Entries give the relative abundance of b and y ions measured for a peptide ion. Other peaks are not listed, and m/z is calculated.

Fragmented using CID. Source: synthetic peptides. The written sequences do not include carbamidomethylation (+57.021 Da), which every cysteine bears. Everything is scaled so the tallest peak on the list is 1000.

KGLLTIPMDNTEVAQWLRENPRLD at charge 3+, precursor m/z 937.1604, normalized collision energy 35
412.2918[20] [b4]
513.3395[20] [b5]
614.3256[10] [y5]
626.4236[80] [b6]
748.9020[20] [y12(2+)]
813.4233[20] [y13(2+)]
863.9472[10] [y14(2+)]
899.4694[30] [y7]
920.9686[130] [y15(2+)]
969.5438[30] [b9]
978.4821[20] [y16(2+)]
1044.0023[20] [y17(2+)]
1083.5867[40] [b10]
1092.5288[1000] [y18(2+)]
1098.5778[20] [b19(2+)]
1149.0708[160] [y19(2+)]
1155.5991[20] [b20(2+)]
1199.5946[240] [y20(2+)]
1256.1366[100] [y21(2+)]
1282.1761[10] [b22(2+)]
1312.6787[30] [y22(2+)]
1341.1895[90] [y23(2+)]

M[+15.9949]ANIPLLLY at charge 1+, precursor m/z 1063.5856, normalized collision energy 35
333.1227[30] [b3]
446.2068[10] [b4]
543.2595[40] [b5]
618.3861[870] [y5]
656.3436[120] [b6]
731.4702[80] [y6]
769.4277[460] [b7]
845.5131[30] [y7]
882.5117[1000] [b8]

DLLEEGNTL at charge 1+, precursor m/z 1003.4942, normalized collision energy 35
342.2024[10] [b3]
471.2449[40] [b4]
533.2566[140] [y5]
600.2875[150] [b5]
657.3090[90] [b6]
662.2991[160] [y6]
771.3519[240] [b7]
775.3832[120] [y7]
872.3996[1000] [b8]